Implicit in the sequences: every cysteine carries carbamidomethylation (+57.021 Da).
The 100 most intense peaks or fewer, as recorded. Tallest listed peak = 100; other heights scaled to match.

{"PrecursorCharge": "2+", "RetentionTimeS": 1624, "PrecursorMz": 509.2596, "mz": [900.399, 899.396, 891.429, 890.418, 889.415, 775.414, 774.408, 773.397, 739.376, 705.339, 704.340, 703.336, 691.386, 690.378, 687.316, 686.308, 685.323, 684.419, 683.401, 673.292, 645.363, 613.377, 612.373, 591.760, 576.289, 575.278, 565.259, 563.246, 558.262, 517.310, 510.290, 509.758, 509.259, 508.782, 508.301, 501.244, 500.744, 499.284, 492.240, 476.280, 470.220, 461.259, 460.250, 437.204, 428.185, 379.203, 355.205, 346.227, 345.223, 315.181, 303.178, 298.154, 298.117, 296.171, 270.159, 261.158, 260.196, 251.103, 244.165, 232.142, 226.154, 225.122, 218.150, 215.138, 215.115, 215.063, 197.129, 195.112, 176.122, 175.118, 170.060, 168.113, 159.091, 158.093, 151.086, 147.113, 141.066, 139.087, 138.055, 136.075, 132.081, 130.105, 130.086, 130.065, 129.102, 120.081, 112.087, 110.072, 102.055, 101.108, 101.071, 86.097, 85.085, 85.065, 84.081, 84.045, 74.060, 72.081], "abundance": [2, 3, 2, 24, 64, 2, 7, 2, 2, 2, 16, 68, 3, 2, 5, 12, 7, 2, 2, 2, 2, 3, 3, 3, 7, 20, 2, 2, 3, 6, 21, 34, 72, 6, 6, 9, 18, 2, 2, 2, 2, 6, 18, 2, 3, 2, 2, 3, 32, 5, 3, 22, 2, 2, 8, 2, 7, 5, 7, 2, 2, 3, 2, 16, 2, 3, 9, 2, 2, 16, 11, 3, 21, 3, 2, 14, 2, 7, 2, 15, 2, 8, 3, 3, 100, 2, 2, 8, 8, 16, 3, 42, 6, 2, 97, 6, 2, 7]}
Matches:
* KWQDDLGR 0.99
Modifications: none | Elemental formula: C44H68N14O14 | Theoretical neutral mass: 1016.5039 Da | Explained intensity: 63% | From protein: 60S ribosomal protein L3 (A0A7M7HF12) | Protein's organism: Nasonia vitripennis | Residues the ladder does not order: none
Labelled peaks: Imm-Q-NH3 84.045 | Imm-K-NH3 84.081 | Imm-K-NH3 isotope 85.085 | Imm-L/I 86.097 | Imm-Q 101.071 | a1 101.108 | Imm-R-NH3 112.087 | y1-NH3 158.093 | Imm-W 159.091 | y1 175.118 | y1 isotope 176.122 | y2-NH3 215.115 | y2 232.142 | b2-NH3 298.154 | b2 315.181 | y3 345.223 | y3 isotope 346.227 | y4 460.250 | prec-NH3++ 500.744 | prec-NH3++ isotope 501.244 | prec++ 509.259 | prec++ isotope 509.758 | b4 558.262 | y5 575.278 | b5 673.292 | y6-H2O 685.323 | y6-NH3 686.308 | y6-NH3 isotope 687.316 | y6 703.336 | y6 isotope 704.340 | y6 2nd isotope 705.339 | y7 889.415 | y7 isotope 890.418 | y7 2nd isotope 891.429

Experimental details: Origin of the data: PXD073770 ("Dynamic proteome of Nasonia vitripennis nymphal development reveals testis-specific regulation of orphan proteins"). Taxon: Nasonia vitripennis. Proteins were digested with trypsin. Data were collected on Q Exactive HF.